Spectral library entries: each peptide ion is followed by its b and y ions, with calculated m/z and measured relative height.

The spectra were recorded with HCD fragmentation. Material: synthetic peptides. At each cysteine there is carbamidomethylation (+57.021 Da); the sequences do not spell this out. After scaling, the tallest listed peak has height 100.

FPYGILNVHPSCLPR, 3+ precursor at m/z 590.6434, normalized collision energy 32
(175.119, 3) = y1
(245.128, 13) = b2
(272.172, 4) = y2
(365.189, 13) = y6(2+)
(385.256, 2) = y3
(408.192, 2) = b3
(433.719, 10) = y7(2+)
(465.213, 2) = b4
(483.253, 3) = y8(2+)
(521.279, 2) = b9(2+)
(540.274, 10) = y9(2+)
(545.286, 4) = y4
(578.297, 2) = b5
(596.816, 25) = y10(2+)
(632.318, 7) = y5
(653.358, 7) = y11(2+)
(681.869, 59) = y12(2+)
(691.381, 1) = b6
(729.371, 100) = y6
(763.401, 56) = y13(2+)
(805.424, 4) = b7
(811.927, 12) = y14(2+)
(866.430, 35) = y7
(904.493, 4) = b8
(965.499, 7) = y8
(1041.552, 1) = b9
(1079.542, 10) = y9
(1192.625, 3) = y10

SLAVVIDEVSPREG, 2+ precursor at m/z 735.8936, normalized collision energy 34
(201.123, 56) = b2
(272.160, 100) = b3
(361.183, 2) = y3
(371.229, 43) = b4
(458.236, 33) = y4
(470.297, 13) = b5
(545.268, 31) = y5
(583.381, 1) = b6
(644.336, 23) = y6
(698.408, 1) = b7
(773.379, 35) = y7
(888.406, 52) = y8
(1001.490, 73) = y9
(1100.558, 67) = y10
(1199.627, 15) = y11
(1270.664, 13) = y12

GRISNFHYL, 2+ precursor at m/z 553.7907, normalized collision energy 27
(132.102, 1) = y1
(214.130, 1) = b2
(295.165, 22) = y2
(406.712, 100) = b7(2+)
(432.224, 7) = y3
(488.243, 69) = b8(2+)
(528.289, 4) = b5
(579.293, 1) = y4
(675.357, 39) = b6
(693.336, 1) = y5
(780.367, 1) = y6
(812.416, 40) = b7
(893.452, 2) = y7
(975.480, 1) = b8